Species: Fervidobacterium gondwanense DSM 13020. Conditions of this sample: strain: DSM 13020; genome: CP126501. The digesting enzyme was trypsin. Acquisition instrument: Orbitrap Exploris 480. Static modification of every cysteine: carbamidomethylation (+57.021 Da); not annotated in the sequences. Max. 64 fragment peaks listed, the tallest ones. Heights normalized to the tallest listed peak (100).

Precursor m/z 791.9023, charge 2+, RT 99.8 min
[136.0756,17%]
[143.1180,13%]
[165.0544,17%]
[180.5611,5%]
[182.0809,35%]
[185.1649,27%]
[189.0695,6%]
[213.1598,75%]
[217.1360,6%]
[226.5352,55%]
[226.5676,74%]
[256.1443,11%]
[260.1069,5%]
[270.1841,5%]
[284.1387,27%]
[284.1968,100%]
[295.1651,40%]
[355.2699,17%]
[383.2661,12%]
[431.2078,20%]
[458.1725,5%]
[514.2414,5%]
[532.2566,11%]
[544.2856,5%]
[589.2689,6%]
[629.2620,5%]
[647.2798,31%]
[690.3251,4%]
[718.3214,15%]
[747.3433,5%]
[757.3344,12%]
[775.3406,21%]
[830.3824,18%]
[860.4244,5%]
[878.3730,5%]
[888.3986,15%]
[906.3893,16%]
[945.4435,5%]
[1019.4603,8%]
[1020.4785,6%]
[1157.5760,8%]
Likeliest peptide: IVAVPWFTDAGMLY
Match probability: 90%
Other candidates: none found
Modifications: none | Formula: C77H111N15O19S | Share of listed intensity explained: 58% | Cleavages seen: 5 of 13 | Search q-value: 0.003 | Protein: Carbohydrate ABC transporter substrate-binding protein, CUT1 family (SAMN02745226_00049, A0A1M7RR52) | Organism: Fervidobacterium gondwanense | Precursor neutral mass: 1581.790 Da | Order not fixed by the main ion series: I1-V2, P5-M12
Explained peaks:
182.0809,y1
295.1651,y2
213.1598,b2
284.1968,b3
383.2661,b4
185.1649,a2
355.2699,a4
189.0695,internal GM
256.1443,internal PW-CO
260.1069,internal AGM
284.1387,internal PW
431.2078,internal PWF
532.2566,internal PWFT
647.2798,internal PWFTD
718.3214,internal PWFTDA
136.0756,Imm-Y